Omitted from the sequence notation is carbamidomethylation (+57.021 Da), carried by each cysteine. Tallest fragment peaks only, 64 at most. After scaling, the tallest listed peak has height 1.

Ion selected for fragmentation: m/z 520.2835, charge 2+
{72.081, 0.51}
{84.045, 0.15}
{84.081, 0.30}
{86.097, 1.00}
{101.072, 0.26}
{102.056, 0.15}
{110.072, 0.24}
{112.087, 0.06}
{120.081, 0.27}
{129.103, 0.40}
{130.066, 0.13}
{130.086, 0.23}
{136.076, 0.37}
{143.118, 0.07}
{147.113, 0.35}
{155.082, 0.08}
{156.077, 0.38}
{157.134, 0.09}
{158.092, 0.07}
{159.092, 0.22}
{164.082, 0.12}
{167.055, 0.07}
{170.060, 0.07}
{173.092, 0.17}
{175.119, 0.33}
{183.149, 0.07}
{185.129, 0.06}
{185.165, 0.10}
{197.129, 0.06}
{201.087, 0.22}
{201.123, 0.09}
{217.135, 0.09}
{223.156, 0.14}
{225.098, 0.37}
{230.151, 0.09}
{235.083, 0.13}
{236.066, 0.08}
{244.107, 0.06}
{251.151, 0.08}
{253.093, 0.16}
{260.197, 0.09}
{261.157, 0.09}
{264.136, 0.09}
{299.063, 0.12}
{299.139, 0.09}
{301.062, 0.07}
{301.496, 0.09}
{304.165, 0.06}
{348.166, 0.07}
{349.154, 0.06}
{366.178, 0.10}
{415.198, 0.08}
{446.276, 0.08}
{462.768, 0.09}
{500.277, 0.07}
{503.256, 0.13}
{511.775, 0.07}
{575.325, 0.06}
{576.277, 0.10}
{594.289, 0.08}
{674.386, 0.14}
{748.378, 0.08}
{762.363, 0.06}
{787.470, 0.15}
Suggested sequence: N[Deamidated]HLVEWLK, probability 0.99
Modifications: deamidation on N1; Molecular formula: C49H74N12O13; Precursor mass error: +2.5 ppm; Bonds covered: 7 of 7; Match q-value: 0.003; Source protein: Ribose-5-phosphate isomerase B (OGH68_11975, A0ABY6I576); Protein positions: 16-23
Fragment annotation: 72.081 imm V; 84.045 imm E-H2O; 84.081 imm K-NH3; 86.097 imm L/I; 102.056 imm E; 110.072 imm H; 129.103 y1-H2O; 130.086 y1-NH3; 147.113 y1; 159.092 imm W; 223.156 internal HL-CO; 225.098 a2; 235.083 b2-H2O; 236.066 b2-NH3; 251.151 internal HL; 253.093 b2; 260.197 y2; 348.166 b3-H2O; 349.154 b3-NH3; 366.178 b3; 415.198 internal VEW; 446.276 y3; 462.768 y7++; 575.325 y4; 576.277 b5-H2O; 594.289 b5; 674.386 y5; 762.363 b6-H2O; 787.470 y6

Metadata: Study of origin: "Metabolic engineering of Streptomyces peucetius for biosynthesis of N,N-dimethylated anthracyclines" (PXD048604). In terms of species, the sample is from Streptomyces peucetius subsp. caesius. enzyme=trypsin. The peptide ions were fragmented by HCD; the mass spectrometer was Q Exactive HF.